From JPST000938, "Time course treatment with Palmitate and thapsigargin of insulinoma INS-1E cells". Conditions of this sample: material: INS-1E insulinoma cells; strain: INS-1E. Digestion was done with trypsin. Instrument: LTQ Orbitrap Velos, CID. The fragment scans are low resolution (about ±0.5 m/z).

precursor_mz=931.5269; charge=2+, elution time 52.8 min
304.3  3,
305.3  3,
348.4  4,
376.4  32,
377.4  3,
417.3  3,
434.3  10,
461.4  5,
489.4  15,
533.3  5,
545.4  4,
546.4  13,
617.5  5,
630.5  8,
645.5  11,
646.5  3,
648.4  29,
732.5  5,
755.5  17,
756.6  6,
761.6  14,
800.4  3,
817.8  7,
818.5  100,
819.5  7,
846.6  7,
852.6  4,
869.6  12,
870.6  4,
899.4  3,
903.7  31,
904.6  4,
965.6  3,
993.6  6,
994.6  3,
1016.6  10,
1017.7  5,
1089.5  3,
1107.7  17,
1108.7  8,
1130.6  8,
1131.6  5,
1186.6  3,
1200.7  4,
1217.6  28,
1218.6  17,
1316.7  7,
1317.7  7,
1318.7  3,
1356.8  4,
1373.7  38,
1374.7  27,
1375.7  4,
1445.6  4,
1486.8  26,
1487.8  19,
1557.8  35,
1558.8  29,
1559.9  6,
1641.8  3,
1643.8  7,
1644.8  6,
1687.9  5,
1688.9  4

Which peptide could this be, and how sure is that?
(+304.21)-AIGVSNFNPLQIER - almost certain, 99%

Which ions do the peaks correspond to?
818.5 a(6), 1373.7 y(12), 376.4 b(1), 1217.6 y(10), 1374.7 y(12) M+1, 1486.8 y(13), 1487.8 y(13) M+1, 1107.7 b(8), 755.5 y(6), 1218.6 y(10) M+1, 489.4 b(2), 546.4 b(3), 869.6 y(7), 645.5 b(4), 1016.6 y(8), 1130.6 y(9), 1108.7 b(8) M+1, 846.6 b(6), 1317.7 b(10), 1316.7 y(11), 756.6 y(6) M+1, 993.6 b(7), 1131.6 y(9) M+1, 1017.7 y(8) M+1, 1687.9 b(13), 732.5 b(5), 617.5 a(4), 461.4 a(2), 1688.9 b(13) M+1, 348.4 a(1), 870.6 y(7) M+1, 545.4 y(4), 1200.7 y(10)-NH3, 1356.8 y(12)-NH3, 304.3 y(2), 965.6 a(7), 994.6 b(7) M+1, 1318.7 b(10) M+1, 646.5 b(4) M+1, 377.4 b(1) M+1, 1186.6 b(9)-H2O, 417.3 y(3)

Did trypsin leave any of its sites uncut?
There are none.

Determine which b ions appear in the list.
b1, b2, b3, b4, b5, b6, b7, b8, b10 and b13.